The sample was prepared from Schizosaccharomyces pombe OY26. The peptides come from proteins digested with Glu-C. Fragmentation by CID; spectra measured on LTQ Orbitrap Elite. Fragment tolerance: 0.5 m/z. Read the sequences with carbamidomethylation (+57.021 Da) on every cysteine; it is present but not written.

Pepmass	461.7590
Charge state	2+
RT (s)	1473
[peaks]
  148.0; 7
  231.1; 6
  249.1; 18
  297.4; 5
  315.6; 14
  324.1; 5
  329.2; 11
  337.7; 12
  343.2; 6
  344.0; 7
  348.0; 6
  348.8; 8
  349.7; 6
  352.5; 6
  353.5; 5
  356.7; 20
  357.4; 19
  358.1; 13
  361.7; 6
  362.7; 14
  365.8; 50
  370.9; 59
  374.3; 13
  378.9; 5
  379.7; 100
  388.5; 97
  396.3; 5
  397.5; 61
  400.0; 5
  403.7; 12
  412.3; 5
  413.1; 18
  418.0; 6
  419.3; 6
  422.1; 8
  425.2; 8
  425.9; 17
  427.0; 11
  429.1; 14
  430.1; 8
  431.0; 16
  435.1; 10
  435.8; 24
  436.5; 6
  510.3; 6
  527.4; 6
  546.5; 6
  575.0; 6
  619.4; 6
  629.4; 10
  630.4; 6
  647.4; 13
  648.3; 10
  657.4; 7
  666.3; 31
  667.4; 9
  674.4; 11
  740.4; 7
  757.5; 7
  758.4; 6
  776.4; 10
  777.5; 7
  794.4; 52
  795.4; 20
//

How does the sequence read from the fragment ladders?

Precursor (2+) at m/z 461.7590: neutral mass 921.503 Da.

y series, read from the C-terminus, beginning at water plus a proton (19.018):
y1 148.0: +129.0 = E
y2 249.1: +101.1 = T
y(n) 666.3: +417.2 = an unassigned stretch
y(n) 794.4: +128.1 = K/Q
From the final y ion to the whole peptide (MH+): 128.1 = K/Q

b ladder, read from the N-terminal end, beginning with a proton (1.007):
b(n) 527.4: +526.4 = an unassigned stretch
b(n) 674.4: +147.0 = F
From the final b ion to the full peptide (MH+, water subtracted): 230.1 = possibly D + D, or E + T, or M + V

From b 527.4, y 666.3 and the neutral mass: 270.2 = possibly N + R

Result: (K/Q)(K/Q)[270.2]FTE, incomplete where a mass is shown.

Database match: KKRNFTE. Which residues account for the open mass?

RN accounts for the 270.2 gap (calc. 270.144).
Total: 921.503 Da calculated, 921.503 Da from the precursor.

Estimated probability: 0.99
Marked peaks:
148.0 y1
249.1 y2
666.3 y5
794.4 y6
527.4 b4
674.4 b5
337.7 b5²⁺
388.5 b6²⁺
231.1 y2-H2O
776.4 y6-H2O
657.4 b5-NH3
757.5 b6-H2O
667.4 y5 13C
795.4 y6 13C